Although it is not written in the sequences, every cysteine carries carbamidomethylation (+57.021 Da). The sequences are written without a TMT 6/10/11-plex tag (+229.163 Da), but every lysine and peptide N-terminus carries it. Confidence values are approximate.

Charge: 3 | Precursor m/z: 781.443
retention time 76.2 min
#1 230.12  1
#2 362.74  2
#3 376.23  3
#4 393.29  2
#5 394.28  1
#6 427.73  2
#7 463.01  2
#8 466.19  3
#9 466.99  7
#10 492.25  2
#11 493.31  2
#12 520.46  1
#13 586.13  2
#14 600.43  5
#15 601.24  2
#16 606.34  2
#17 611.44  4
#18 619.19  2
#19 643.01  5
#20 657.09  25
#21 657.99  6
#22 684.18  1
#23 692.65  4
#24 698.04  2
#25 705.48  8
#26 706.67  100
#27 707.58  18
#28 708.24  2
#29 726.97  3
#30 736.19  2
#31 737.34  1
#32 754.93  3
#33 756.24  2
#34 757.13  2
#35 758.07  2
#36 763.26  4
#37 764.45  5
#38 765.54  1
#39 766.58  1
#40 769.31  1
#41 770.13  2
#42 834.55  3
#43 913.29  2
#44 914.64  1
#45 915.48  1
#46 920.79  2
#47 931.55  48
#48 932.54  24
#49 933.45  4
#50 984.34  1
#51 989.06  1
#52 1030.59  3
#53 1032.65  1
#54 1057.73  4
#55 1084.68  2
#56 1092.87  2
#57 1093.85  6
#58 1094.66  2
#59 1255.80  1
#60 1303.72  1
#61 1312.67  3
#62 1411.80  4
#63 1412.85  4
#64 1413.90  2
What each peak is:
376.23	y1 +K
705.48	y4 +SNQ
834.55	y5 +E
931.55	y6 +P
466.19	y6^2
1030.59	y7 +V
1303.72	y9 +CL
1312.67	b7
657.09	b7^2
1411.80	b8 +V
706.67	b8^2
754.93	b9^2 +P
932.54	y6 13C
1412.85	b8 13C
First choice: HKEVSCLVPESNQK
How sure: 99%
Mods: only the fixed ones
Formula: C93[13C]12H175N24[15N]3O30S
Calculated mass: 2341.3033 Da
Matched intensity: 63%
Backbone bonds with an ion: 6 of 13
Source protein: S-adenosylmethionine-dependent nucleotide dehydratase RSAD2 (RSAD2, Q8WXG1)
Location: 283-296
Organism: Homo sapiens
Residues whose order the peaks leave open: H1-S5, C6-L7, S11-Q13

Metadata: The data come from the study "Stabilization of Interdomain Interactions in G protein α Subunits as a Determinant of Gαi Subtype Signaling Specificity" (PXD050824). The sample is from Homo sapiens. Protein digestion was performed with trypsin. The fragmentation method was CID, and the measurements were made on Orbitrap Fusion. MS2 resolution: low (0.5 m/z tolerance).